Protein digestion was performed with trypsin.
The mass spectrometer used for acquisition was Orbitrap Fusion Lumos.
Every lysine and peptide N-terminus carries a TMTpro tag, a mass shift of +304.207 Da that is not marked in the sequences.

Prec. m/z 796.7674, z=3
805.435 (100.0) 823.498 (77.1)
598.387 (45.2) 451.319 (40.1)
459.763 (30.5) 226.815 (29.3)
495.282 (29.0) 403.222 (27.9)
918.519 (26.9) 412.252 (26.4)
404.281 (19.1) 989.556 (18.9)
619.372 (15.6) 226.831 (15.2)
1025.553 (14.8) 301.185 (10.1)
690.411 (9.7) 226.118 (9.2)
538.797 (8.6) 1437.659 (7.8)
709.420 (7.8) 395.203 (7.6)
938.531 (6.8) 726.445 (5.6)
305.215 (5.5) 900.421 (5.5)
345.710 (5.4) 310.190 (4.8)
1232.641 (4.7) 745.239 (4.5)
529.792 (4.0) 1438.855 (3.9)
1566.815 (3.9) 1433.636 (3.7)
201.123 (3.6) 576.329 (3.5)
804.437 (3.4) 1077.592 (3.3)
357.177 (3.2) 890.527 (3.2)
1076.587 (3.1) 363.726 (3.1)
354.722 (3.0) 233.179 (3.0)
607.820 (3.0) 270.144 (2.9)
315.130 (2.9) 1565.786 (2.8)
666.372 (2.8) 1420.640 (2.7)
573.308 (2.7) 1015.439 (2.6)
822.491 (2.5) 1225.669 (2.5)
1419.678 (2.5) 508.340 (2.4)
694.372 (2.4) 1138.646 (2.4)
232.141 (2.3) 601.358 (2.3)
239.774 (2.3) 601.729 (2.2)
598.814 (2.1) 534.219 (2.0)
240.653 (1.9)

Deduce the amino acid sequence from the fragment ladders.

For the precursor at m/z 796.7674 in charge state 3+, the neutral mass is 2387.280 Da.

y-ion ladder, read starting at the C-terminus, from H2O plus a proton (19.018):
y1 451.319: +432.301 = K(+304.21)
y2 598.387: +147.068 = F
y3 726.445: +128.058 = Q
y4 823.498: +97.053 = P
y5 938.531: +115.033 = D
y6 1025.553: +87.022 = S
y7 1138.646: +113.093 = L/I
y8 1225.669: +87.023 = S
Taking the last y ion from MH+ leaves 1162.62 = an unread stretch

b series | from N-terminus | start H+ (1.007):
b1 404.281: +403.274 = V with the terminal +304.21
b3 619.372: +215.091 = a gap that could be N + T, or Q + S
b4 690.411: +71.039 = A
b5 805.435: +115.024 = D
b6 918.519: +113.084 = L/I
b7 989.556: +71.037 = A
b8 1076.587: +87.031 = S
b ion 1565.786: +489.199 = an unread stretch

Between the cleavages of b 1076.587 and y 1225.669, by the precursor mass: 87.04 = S

Partial sequence: V[215.091 Da]ADLASSSLSDPQFK. Any L could be I.

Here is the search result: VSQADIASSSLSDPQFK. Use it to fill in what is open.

- SQ: calculated 215.091, observed 215.091
The whole peptide comes to 2387.283 Da, against 2387.280 measured.

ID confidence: secure
Ions assigned: 201.12: internal SL, 226.12: internal PQ, 305.22: tag ion, 315.13: internal QAD, 363.73: y3^2, 404.28: b1, 412.25: y4^2, 451.32: y1, 598.39: y2, 601.36: b3-H2O, 619.37: b3, 690.41: b4, 709.42: y3-NH3, 726.45: y3, 805.44: b5, 823.50: y4, 890.53: a6, 918.52: b6, 938.53: y5, 989.56: b7, 1025.55: y6, 1076.59: b8, 1077.59: b8 isotope, 1138.65: y7, 1225.67: y8, 1232.64: b10-H2O, 1565.79: b13, 1566.82: y12-NH3